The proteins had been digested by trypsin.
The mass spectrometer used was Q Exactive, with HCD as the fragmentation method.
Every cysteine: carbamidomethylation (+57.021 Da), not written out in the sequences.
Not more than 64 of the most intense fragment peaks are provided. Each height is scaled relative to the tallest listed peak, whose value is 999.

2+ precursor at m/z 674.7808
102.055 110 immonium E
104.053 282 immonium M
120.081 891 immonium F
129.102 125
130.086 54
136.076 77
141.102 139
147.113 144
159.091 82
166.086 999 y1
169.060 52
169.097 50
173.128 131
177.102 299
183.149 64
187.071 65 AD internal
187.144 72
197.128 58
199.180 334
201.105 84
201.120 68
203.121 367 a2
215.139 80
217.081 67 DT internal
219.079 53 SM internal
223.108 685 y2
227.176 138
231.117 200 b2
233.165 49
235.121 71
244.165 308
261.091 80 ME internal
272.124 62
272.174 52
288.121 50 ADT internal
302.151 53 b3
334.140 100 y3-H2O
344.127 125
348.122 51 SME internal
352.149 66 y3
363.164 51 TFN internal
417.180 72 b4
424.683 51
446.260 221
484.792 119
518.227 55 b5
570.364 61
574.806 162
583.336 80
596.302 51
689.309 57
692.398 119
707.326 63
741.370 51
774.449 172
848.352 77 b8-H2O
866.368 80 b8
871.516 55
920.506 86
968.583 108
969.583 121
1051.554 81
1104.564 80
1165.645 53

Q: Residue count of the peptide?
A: Residues: 12.

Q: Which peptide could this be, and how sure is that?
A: MVADTFNSMEGF (prob. 0.99)